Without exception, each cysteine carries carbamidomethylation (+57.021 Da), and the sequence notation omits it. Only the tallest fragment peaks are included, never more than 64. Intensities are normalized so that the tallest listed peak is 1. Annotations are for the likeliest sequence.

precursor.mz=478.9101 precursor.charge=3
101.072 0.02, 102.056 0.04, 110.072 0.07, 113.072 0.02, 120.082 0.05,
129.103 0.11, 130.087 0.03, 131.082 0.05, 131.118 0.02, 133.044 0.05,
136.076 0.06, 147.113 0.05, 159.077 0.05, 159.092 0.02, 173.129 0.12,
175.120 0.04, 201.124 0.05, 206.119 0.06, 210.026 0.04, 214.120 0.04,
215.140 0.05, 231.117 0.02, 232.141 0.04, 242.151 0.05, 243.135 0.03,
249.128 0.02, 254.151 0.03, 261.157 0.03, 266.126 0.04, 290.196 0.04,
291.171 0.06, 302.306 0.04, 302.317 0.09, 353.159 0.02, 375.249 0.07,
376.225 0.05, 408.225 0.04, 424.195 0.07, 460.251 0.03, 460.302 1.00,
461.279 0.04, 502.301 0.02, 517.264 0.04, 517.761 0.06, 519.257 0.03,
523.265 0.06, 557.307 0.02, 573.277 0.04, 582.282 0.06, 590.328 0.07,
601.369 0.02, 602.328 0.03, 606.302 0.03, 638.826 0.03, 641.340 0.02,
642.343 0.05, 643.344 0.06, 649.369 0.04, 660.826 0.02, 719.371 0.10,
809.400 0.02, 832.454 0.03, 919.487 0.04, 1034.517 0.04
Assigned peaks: 175.12 y_1; 460.25 y_4; 557.31 y_5; 582.28 b_11++; 832.45 y_7-H2O; 573.28 b_11-H2O++; 102.06 immonium E; 110.07 immonium H
Candidate sequences:
#1 AESEAPHRPTSPR: likely
#2 GIETDGSNLSGVSAK: long shot

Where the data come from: Biological source: Bos taurus. The study tests whether a physiologically relevant residual level of MEHP (20 nM) during in vitro maturation of bovine oocytes alters the oocytes and the blastocysts derived from them. The oocytes were matured with or without MEHP for 22 h, and a feasibility proteomic comparison was made on pools of 200 mature oocytes per group (control and MEHP). Pooled oocytes lysed in 8 M urea, reduced, alkylated, trypsin digested, desalted on Oasis HLB; nanoAcquity UPLC with a T3 HSS C18 column and a 155 min gradient; Q Exactive HF, DDA Top20. Conditions of this sample: material: in vitro matured oocytes (pool of 200). Digestion: trypsin.